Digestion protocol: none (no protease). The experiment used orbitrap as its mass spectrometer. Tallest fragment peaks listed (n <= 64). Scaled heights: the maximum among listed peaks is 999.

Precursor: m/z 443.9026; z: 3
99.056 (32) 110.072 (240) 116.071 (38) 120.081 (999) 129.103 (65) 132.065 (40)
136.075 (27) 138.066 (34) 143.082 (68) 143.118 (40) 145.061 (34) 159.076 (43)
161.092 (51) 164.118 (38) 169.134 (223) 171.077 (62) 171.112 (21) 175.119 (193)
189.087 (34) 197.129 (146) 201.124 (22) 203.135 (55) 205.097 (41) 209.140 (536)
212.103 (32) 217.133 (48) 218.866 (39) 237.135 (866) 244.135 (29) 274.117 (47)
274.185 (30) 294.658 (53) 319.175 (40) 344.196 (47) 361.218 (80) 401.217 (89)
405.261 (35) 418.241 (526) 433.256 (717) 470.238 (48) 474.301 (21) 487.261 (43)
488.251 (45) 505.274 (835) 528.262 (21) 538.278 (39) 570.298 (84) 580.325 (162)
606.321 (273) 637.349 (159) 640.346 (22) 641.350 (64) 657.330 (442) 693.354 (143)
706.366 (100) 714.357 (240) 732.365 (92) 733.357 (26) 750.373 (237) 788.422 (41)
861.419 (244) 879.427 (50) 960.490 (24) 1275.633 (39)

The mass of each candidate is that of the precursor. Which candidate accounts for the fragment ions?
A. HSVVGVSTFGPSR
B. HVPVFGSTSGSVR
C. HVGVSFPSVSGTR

HVPVFGSTSGSVR, candidate B.

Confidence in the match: firm
Explained peaks: 110.07 [immonium H] | 120.08 [immonium F] | 145.06 [internal GS] | 161.09 [internal ST-28] | 169.13 [internal VP-28] | 171.08 [internal ST-18] | 175.12 [y1] | 189.09 [internal ST] | 197.13 [internal VP] | 205.10 [internal FG] | 209.14 [a2] | 217.13 [b4(2+)] | 237.14 [b2] | 244.14 [y5-18(2+)] | 274.19 [y2] | 294.66 [y6-18(2+)] | 319.18 [b6(2+)] | 344.20 [y3-17] | 361.22 [y3] | 401.22 [y4-17] | 405.26 [a4] | 418.24 [y4] | 433.26 [b4] | 487.26 [y5-18] | 488.25 [y5-17] | 505.27 [y5] | 538.28 [y11-18(2+)] | 580.33 [b5] | 606.32 [y6] | 637.35 [b6] | 693.35 [y7] | 706.37 [b7-18] | 732.37 [y8-18] | 750.37 [y8] | 879.43 [y9-18]